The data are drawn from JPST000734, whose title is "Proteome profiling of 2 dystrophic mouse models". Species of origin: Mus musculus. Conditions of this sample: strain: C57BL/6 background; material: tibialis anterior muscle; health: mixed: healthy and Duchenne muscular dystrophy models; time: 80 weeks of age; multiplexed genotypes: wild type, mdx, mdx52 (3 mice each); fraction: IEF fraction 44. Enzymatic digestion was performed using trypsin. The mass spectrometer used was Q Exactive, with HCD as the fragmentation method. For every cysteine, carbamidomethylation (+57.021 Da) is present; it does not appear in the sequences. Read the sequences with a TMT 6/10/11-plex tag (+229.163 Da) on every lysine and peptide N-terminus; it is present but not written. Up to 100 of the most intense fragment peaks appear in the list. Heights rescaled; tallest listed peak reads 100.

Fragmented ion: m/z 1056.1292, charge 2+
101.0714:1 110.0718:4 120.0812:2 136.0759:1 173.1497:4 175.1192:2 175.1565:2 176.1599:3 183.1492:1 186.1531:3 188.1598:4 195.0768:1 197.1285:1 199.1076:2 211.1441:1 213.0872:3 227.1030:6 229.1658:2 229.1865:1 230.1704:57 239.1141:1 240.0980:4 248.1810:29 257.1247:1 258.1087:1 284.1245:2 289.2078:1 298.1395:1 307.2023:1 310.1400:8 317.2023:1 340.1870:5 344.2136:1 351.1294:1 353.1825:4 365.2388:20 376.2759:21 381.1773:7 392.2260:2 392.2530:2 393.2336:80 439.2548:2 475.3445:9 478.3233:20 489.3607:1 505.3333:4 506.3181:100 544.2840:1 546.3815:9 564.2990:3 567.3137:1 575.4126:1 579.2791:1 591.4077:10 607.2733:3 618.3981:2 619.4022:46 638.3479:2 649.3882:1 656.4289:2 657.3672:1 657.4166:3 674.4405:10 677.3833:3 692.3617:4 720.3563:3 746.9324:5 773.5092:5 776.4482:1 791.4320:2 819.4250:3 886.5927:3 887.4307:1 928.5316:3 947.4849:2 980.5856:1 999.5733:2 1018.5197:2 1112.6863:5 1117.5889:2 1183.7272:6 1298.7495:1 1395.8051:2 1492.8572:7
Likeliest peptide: YLLPPDAPELVQAVK
Conf.: 99%
Other possibilities: -
Matched intensity: 80% | Backbone bonds with an ion: 13 of 14 | Order taken from the database: P8-E9
Annotated peaks: {"101.0714": "immonium Q", "136.0759": "immonium Y", "183.1492": "LP-28 internal", "199.1076": "PE-28 internal", "211.1441": "LP internal", "213.0872": "PD internal", "227.1030": "PE internal", "230.1704": "intact tag", "284.1245": "PDA internal", "298.1395": "APE internal", "310.1400": "PPD internal", "340.1870": "PEL internal", "365.2388": "a1", "376.2759": "y1", "381.1773": "PPDA internal", "393.2336": "b1", "439.2548": "PELV internal", "475.3445": "y2", "478.3233": "a2", "506.3181": "b2", "546.3815": "y3", "567.3137": "PELVQ internal", "591.4077": "a3", "607.2733": "PPDAPE internal", "619.4022": "b3", "638.3479": "PELVQA internal", "656.4289": "y4-18", "657.4166": "y4-17", "674.4405": "y4", "746.9324": "y12^2+", "773.5092": "y5", "886.5927": "y6", "928.5316": "b6", "999.5733": "b7", "1112.6863": "y8", "1183.7272": "y9", "1298.7495": "y10", "1395.8051": "y11", "1492.8572": "y12"}